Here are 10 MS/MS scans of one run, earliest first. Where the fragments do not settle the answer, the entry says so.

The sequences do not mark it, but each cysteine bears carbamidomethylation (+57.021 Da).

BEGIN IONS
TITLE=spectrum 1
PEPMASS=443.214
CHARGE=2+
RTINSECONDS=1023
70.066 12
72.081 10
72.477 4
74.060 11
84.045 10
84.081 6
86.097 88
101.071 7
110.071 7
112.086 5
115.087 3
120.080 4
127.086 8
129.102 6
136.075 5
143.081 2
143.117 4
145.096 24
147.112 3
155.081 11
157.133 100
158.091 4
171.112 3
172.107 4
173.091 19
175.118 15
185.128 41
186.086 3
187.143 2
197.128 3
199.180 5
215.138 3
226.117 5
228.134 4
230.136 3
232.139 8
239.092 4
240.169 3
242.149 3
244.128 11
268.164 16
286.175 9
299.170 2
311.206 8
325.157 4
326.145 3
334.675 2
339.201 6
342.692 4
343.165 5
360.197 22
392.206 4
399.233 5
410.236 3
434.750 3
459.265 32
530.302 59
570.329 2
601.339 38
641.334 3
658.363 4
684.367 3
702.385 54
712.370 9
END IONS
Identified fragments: nothing assigned
Ranked matches: unknown
Some peaks fit a peptide that may have been co-isolated: ALTAAVQGR (2+), giving 175.118 = y(1), 185.128 = b(2), 232.139 = y(2), 286.175 = b(3), 360.197 = y(3), 459.265 = y(4), 530.302 = y(5), 601.339 = y(6), 702.385 = y(7)

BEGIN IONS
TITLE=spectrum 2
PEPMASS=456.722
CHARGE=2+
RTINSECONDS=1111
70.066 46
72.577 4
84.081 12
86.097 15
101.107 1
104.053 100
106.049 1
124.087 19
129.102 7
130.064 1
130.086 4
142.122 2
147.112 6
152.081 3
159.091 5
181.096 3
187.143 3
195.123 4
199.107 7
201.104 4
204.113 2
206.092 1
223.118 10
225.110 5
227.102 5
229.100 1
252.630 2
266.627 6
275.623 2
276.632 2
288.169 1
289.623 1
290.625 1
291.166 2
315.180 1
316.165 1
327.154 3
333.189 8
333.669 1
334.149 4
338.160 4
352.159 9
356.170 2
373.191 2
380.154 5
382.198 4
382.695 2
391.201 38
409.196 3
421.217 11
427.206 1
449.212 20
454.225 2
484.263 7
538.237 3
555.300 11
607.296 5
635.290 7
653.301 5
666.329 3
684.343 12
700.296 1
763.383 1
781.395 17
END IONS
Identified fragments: nothing assigned
Ranked matches: no confident match

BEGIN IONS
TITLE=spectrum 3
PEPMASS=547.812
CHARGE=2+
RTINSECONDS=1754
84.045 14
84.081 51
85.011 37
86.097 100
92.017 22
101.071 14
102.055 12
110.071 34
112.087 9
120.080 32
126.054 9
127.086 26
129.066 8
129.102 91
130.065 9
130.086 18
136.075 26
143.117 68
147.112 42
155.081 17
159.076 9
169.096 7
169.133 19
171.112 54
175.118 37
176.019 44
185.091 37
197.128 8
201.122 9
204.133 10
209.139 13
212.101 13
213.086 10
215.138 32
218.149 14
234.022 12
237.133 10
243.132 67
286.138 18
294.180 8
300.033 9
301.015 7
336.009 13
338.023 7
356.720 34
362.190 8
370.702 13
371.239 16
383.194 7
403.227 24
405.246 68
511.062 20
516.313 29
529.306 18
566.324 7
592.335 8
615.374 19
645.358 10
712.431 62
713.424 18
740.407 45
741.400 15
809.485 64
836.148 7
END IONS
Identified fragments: nothing assigned
Ranked matches: unassigned

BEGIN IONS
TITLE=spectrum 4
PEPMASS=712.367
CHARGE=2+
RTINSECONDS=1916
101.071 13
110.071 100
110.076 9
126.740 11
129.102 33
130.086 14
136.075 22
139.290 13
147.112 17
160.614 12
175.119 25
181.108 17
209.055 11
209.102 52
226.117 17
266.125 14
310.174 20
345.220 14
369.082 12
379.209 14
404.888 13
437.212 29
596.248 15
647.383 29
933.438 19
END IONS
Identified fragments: 147.112 = y(1) +K, 310.174 = y(2) +Y, 209.102 = b(2) +HA, 266.125 = b(3) +G, 379.209 = b(4) +I, 437.212 = b(8)^2+, 129.102 = y(1)-H2O, 130.086 = y(1)-NH3, 181.108 = a(2), 101.071 = imm(Q), 110.071 = imm(H), 136.075 = imm(Y)
Ranked matches: {"HAGILHEDLQYK": "highly likely"}

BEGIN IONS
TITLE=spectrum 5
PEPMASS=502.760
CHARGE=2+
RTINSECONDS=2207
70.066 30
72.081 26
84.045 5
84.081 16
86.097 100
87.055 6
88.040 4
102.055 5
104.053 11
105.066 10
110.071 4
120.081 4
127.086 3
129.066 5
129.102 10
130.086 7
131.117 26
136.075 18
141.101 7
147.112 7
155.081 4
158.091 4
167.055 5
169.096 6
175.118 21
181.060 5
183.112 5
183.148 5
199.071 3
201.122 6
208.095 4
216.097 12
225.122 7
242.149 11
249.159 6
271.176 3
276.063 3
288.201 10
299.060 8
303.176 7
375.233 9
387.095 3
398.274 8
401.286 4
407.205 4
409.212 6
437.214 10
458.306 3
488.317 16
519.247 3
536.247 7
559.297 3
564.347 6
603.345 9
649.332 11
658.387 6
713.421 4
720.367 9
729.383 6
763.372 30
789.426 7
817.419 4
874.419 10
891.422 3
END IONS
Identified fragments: 175.118 = y(1) +R, 288.201 = y(2) +L, 401.286 = y(3) +L, 458.306 = y(4) +G, 658.387 = y(6) +AE, 789.426 = y(7) +M, 216.097 = b(2) +SQ, 158.091 = y(1)-NH3, 271.176 = y(2)-NH3, 199.071 = b(2)-NH3, 84.045 = imm(E-H2O), 86.097 = imm(L/I), 102.055 = imm(E), 104.053 = imm(M)
Ranked matches: {"SQMAEGLLR": "highly likely"}
Another precursor seems to contribute: LQCDLSLR (2+), giving 242.149 = b(2), 375.233 = y(3), 488.317 = y(4), 603.345 = y(5), 763.372 = y(6)

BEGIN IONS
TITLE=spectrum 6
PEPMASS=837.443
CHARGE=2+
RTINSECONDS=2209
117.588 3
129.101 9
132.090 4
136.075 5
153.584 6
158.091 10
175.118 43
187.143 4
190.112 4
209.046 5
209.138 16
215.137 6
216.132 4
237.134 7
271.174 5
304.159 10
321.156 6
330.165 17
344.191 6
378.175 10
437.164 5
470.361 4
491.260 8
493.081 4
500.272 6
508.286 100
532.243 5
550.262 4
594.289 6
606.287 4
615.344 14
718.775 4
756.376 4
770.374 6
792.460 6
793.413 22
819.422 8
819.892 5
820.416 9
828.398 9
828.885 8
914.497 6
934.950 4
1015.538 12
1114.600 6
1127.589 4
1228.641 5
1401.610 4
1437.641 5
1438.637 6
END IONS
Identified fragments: nothing assigned
Ranked matches: no peptide assigned

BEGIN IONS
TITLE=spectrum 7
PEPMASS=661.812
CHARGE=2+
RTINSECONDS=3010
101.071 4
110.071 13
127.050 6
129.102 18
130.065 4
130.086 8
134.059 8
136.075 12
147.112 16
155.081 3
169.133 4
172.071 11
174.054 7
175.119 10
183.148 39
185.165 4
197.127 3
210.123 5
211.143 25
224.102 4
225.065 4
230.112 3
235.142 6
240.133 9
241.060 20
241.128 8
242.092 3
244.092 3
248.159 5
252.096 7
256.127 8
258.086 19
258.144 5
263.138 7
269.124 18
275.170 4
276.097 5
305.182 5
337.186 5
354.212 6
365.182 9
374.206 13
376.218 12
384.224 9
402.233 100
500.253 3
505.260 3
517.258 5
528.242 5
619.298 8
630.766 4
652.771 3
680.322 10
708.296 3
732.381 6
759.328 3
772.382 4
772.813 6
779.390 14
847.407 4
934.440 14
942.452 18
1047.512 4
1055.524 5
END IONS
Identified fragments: nothing assigned
Ranked matches: no reliable match
Some peaks fit a peptide that may have been co-isolated: GNPLYVYDPGTK (2+), giving 147.112 = y(1), 172.071 = b(2), 248.159 = y(2), 269.124 = b(3), 305.182 = y(3), 402.233 = y(4), 517.258 = y(5), 680.322 = y(6), 779.390 = y(7), 942.452 = y(8)

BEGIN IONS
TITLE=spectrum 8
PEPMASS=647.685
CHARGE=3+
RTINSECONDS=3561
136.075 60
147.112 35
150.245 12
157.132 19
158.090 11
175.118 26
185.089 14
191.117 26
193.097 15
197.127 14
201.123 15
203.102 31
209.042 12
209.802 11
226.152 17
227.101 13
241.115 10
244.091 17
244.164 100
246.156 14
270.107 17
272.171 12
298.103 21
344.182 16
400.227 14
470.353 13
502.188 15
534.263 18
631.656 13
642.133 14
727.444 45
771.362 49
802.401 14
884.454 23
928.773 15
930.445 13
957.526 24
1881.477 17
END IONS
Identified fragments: nothing assigned
Ranked matches: no peptide assigned

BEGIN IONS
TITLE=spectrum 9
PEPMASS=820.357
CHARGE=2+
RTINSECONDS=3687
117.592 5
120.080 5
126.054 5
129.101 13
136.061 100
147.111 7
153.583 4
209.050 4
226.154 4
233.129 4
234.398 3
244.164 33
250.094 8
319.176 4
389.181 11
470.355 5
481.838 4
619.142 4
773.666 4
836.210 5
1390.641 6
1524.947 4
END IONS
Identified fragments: nothing assigned
Ranked matches: unknown

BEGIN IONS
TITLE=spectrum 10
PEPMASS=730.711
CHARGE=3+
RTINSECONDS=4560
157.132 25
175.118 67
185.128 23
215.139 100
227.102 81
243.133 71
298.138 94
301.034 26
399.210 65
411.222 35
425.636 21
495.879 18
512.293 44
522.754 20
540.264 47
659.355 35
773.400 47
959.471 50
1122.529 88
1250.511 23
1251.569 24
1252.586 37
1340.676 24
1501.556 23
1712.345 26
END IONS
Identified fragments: nothing assigned
Ranked matches: not identified

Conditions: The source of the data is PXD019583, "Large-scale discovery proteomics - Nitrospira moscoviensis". The sample was sourced from Nitrospira moscoviensis. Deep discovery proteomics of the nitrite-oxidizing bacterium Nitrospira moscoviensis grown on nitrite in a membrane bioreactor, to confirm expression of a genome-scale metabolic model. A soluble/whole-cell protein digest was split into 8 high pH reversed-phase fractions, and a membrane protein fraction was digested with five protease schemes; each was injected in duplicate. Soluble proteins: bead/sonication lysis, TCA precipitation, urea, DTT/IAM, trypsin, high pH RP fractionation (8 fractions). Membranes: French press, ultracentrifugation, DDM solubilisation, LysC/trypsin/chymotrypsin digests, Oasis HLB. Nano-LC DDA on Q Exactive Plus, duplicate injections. Conditions of this sample: run type: fraction series; strain: M-1; genome: NZ_CP011801.1; material: cells; medium: NOB mineral salts medium with nitrite; setting: membrane bioreactor, steady state; extract: soluble protein fraction, high pH reversed-phase fractionated; fraction: high pH fraction 3. The digestion used trypsin.